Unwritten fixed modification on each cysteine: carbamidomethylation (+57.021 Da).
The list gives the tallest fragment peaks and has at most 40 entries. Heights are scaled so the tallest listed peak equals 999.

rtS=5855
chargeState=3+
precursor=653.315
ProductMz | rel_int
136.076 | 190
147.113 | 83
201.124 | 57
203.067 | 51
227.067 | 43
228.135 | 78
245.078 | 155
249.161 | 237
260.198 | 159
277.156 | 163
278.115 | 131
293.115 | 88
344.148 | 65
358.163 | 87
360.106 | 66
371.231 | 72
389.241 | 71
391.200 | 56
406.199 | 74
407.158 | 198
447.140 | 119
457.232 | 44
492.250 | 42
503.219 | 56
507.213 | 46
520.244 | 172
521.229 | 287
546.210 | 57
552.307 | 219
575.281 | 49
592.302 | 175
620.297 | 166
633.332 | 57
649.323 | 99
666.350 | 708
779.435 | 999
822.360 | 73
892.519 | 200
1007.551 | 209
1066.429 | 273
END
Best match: YLEDVSDEDIINYEIK
Estimated confidence: secure
Modified residues: none
Chemical formula: C87H132N18O33
Theoretical neutral mass: 1956.9204 Da
Matched intensity: 95%
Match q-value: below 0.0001
Protein's organism: Staphylococcus aureus
Observed mass: 1956.923 Da
Ions assigned: imm. Y 136.076, y1 147.113, int(SD) 203.067, int(ED-H2O) 227.067, int(IN) 228.135, int(ED) 245.078, a2 249.161, y2 260.198, b2 277.156, int(NY) 278.115, int(YE) 293.115, int(EDV) 344.148, int(LED) 358.163, int(DED) 360.106, y3-H2O 371.231, y3 389.241, int(INY) 391.200, b3 406.199, int(NYE) 407.158, int(SDED) 447.140, int(LEDV) 457.232, b4-H2O 503.219, int(INYE) 520.244, b4 521.229, y4 552.307, a5 592.302, b5 620.297, y5-NH3 649.323, y5 666.350, y6 779.435, b7 822.360, y7 892.519, y8 1007.551, b9 1066.429

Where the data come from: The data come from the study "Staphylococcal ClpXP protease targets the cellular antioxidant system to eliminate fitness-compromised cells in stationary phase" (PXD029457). Species of origin: Staphylococcus aureus. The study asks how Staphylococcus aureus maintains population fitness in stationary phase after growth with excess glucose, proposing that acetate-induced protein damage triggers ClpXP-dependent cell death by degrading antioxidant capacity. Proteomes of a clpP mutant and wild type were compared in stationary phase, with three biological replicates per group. The peptides come from proteins digested with trypsin. Instrument | Orbitrap Fusion Lumos.